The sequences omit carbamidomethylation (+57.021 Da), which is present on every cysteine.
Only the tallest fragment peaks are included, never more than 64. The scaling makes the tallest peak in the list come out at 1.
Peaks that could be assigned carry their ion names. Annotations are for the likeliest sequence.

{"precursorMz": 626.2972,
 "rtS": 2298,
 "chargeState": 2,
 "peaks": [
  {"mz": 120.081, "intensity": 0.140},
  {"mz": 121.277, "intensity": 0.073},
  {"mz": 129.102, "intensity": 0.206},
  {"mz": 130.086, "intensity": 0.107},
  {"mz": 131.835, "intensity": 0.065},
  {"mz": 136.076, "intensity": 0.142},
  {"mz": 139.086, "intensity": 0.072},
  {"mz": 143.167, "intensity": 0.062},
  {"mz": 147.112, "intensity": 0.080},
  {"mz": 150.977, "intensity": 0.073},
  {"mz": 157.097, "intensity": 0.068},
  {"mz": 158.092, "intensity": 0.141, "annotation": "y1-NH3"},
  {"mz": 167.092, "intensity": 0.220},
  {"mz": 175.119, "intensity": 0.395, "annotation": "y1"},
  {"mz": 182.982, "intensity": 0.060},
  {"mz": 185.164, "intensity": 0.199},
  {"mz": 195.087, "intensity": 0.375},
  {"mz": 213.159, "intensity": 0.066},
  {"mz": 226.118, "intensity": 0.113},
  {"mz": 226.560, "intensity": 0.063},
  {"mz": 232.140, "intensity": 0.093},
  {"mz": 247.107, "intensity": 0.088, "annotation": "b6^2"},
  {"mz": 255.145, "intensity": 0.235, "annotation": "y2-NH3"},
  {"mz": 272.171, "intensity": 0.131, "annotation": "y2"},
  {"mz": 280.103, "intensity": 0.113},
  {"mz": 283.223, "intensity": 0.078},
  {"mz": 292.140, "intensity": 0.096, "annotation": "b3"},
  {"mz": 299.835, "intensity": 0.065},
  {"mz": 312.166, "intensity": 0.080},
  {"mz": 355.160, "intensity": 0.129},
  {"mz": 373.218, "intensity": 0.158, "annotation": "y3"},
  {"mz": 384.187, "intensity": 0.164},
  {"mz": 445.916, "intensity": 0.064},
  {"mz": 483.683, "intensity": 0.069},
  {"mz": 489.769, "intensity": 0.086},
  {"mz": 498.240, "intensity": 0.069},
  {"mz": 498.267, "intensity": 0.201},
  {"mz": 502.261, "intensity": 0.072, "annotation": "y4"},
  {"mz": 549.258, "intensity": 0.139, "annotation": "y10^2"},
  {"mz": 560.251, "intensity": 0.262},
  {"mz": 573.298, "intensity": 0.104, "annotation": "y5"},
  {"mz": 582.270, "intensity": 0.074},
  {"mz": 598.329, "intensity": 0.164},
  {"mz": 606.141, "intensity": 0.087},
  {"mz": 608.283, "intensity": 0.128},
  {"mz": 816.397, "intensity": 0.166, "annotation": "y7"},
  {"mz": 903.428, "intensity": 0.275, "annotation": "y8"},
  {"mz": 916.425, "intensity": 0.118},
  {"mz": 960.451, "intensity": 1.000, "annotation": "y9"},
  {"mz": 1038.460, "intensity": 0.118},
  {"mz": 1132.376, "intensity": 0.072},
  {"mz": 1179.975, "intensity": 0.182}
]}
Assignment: PGHGSGWAETPR
P(correct): 99%
Modified residues: none | Chemical formula: C54H78N18O17 | Precursor mass error: +0.5 ppm | Backbone bonds with an ion: 10 of 11 | Source protein: Splicing factor 3B subunit 1 (SF3B1, O75533) | Species: Homo sapiens | Neutral mass: 1250.580 Da | Specificity: one end was not made by the enzyme

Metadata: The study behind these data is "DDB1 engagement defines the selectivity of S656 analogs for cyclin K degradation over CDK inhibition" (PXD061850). Organism: Homo sapiens. The sample: strain: OCI-AML5; material: cells. The proteins had been digested by trypsin. Setup: Q Exactive HF, HCD.